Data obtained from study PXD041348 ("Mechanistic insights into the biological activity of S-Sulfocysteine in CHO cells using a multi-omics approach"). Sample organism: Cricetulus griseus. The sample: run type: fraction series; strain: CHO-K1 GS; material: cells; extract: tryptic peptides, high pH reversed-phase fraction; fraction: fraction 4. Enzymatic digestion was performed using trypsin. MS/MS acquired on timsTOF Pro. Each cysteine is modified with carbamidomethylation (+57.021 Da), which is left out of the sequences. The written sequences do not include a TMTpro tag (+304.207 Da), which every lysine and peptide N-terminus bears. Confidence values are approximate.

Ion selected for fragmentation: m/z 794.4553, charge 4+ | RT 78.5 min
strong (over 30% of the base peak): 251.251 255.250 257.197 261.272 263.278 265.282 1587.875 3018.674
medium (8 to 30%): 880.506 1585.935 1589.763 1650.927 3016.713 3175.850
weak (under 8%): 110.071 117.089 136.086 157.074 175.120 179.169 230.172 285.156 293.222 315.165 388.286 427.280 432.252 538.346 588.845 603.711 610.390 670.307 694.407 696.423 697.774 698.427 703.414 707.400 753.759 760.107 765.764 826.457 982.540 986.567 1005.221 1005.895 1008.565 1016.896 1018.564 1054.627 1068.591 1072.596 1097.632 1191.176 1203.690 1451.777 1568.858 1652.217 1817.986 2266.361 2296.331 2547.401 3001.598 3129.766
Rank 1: KDTSYSSKPSLSTPSSASK
Match confidence: 90%
PTMs: only the fixed ones; Formula: C114[13C]28H236N26[15N]8O45; Calculated monoisotopic mass: 3173.7926 Da; Error: -0.2 ppm; Intensity explained: 3%; Bonds covered: 5 of 18; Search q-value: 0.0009; Precursor neutral mass: 3173.792 Da; Residues the ladder does not order: K1-Y5, S6-L11, P14-S15, S16-K19
Explained peaks: 696.423 = y4, 880.506 = y6 +PS, 1068.591 = y8 +ST, 986.567 = y14++, 1203.690 = b5, 1097.632 = b12++